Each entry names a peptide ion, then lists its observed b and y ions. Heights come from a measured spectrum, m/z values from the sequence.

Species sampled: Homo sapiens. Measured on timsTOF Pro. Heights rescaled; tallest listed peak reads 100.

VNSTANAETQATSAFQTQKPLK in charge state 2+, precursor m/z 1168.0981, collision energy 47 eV
357.250 <40> = y3
402.198 <45> = b4
485.345 <95> = y4
658.315 <100> = b7
787.358 <87> = b8
989.578 <68> = y8
1147.647 <70> = y10
1548.838 <17> = y14

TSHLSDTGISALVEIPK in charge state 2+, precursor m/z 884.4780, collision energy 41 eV
244.166 <68> = y2
326.146 <60> = b3
357.250 <48> = y3
439.230 <70> = b4
486.292 <38> = y4
526.262 <24> = b5
585.361 <41> = y5
641.289 <34> = b6
698.445 <19> = y6
742.337 <100> = b7
769.482 <39> = y7
856.514 <19> = y8
912.442 <57> = b9
969.598 <36> = y9
1026.619 <19> = y10
1127.667 <9> = y11
1183.595 <40> = b12
1242.694 <40> = y12
1329.726 <44> = y13
1411.706 <36> = b14

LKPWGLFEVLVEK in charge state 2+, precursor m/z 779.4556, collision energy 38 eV
242.186 <67> = b2
276.155 <73> = y2
339.239 <100> = b3
375.224 <71> = y3
488.308 <44> = y4
525.318 <44> = b4
582.340 <23> = b5
587.376 <83> = y5
695.424 <41> = b6
716.419 <66> = y6
842.492 <54> = b7
863.487 <11> = y7
971.535 <44> = b8
976.571 <70> = y8
1033.593 <54> = y9
1183.687 <11> = b10
1219.672 <72> = y10
1282.756 <22> = b11
1316.725 <92> = y11

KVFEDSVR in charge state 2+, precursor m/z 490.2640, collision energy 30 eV
361.219 <13> = y3
375.239 <16> = b3
476.246 <16> = y4
605.289 <26> = y5
706.341 <16> = b6
752.357 <100> = y6
851.426 <13> = y7

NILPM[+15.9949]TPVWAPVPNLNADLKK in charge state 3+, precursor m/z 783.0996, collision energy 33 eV
341.218 <69> = b3
388.292 <100> = y3
503.319 <45> = y4
506.793 <83> = y9++
585.307 <92> = b5
604.854 <99> = y11++
640.372 <68> = y12++
733.412 <80> = y13++
831.472 <79> = y15++
881.996 <92> = y16++
882.475 <29> = b8
955.514 <31> = y17++
1004.040 <74> = y18++
1012.579 <71> = y9
1060.582 <51> = y19++
1068.555 <54> = b9
1208.700 <27> = y11

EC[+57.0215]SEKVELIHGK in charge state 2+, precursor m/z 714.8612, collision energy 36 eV
290.081 <26> = b2
341.193 <85> = y3
377.113 <36> = b3
454.277 <43> = y4
506.155 <17> = b4
567.361 <32> = y5
634.250 <46> = b5
696.404 <33> = y6
733.319 <32> = b6
795.472 <100> = y7
862.361 <80> = b7
923.567 <47> = y8
975.445 <16> = b8
1052.610 <8> = y9
1088.529 <58> = b9
1139.642 <31> = y10
1225.588 <17> = b10

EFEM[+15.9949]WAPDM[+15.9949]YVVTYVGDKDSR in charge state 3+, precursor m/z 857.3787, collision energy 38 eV
253.140 <44> = y4++
262.151 <45> = y2
277.118 <28> = b2
339.164 <33> = y6++
377.178 <14> = y3
406.161 <26> = b3
470.230 <22> = y8++
505.273 <45> = y4
520.754 <38> = y9++
553.196 <31> = b4
570.288 <46> = y10++
619.822 <19> = y11++
620.300 <25> = y5
677.321 <26> = y6
701.354 <33> = y12++
739.276 <36> = b5
774.872 <36> = y13++
776.390 <37> = y7
810.313 <36> = b6
880.912 <100> = y15++
916.430 <64> = y16++
939.453 <32> = y8
1009.470 <57> = y17++
1040.501 <31> = y9
1082.988 <44> = y18++
1139.569 <52> = y10
1147.509 <52> = y19++
1169.428 <33> = b9
1238.638 <10> = y11
1401.701 <8> = y12
1548.736 <21> = y13

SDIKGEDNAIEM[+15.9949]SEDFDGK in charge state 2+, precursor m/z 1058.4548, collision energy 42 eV
319.161 <88> = y3
466.230 <19> = y4
581.257 <37> = y5
630.309 <100> = b6
745.336 <73> = b7
797.331 <40> = y7
944.367 <26> = y8
1073.409 <9> = y9
1371.573 <20> = y12

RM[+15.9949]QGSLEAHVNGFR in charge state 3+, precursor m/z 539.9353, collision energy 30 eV
365.193 <15> = y6++
379.209 <9> = y3
400.712 <15> = y7++
409.695 <12> = b7++
432.202 <4> = b3
445.213 <10> = b8++
465.233 <16> = y8++
489.224 <20> = b4
493.252 <57> = y4
513.743 <20> = b9++
521.775 <19> = y9++
563.277 <10> = b10++
576.256 <28> = b5
592.320 <100> = y5
593.802 <7> = y11++
620.299 <10> = b11++
648.809 <11> = b12++
689.340 <25> = b6
729.379 <48> = y6
800.416 <13> = y7
818.383 <16> = b7
889.420 <24> = b8
929.459 <12> = y8
1129.575 <4> = y10
1186.596 <4> = y11

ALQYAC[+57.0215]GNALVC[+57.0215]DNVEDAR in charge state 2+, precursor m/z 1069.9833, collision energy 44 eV
246.156 <36> = y2
313.187 <45> = b3
361.183 <38> = y3
476.250 <43> = b4
490.226 <31> = y4
547.287 <61> = b5
589.294 <37> = y5
703.337 <22> = y6
707.318 <20> = b6
764.340 <36> = b7
818.364 <17> = y7
878.383 <20> = b8
949.420 <31> = b9
978.395 <100> = y8
1062.504 <31> = b10
1077.463 <60> = y9
1161.572 <15> = b11
1190.547 <20> = y10
1261.584 <13> = y11
1321.603 <10> = b12
1432.649 <18> = y13
1592.679 <17> = y14
1663.716 <11> = y15

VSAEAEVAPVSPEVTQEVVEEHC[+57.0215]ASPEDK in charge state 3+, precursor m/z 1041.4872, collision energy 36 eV
387.187 <38> = b4
458.225 <56> = b5
488.235 <38> = y4
575.267 <18> = y5
587.267 <82> = b6
686.336 <100> = b7
757.373 <79> = b8
953.494 <32> = b10
1040.526 <18> = b11
1041.968 <37> = y18++
1085.484 <8> = y19++
1183.544 <71> = y21++
1219.063 <44> = y22++
1268.597 <20> = y23++
1333.119 <31> = y24++
1368.637 <66> = y25++

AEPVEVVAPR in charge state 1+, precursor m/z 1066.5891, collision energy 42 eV
343.209 <16> = y3
541.346 <18> = y5
625.319 <45> = b6
670.388 <58> = y6
795.425 <100> = b8
866.509 <48> = y8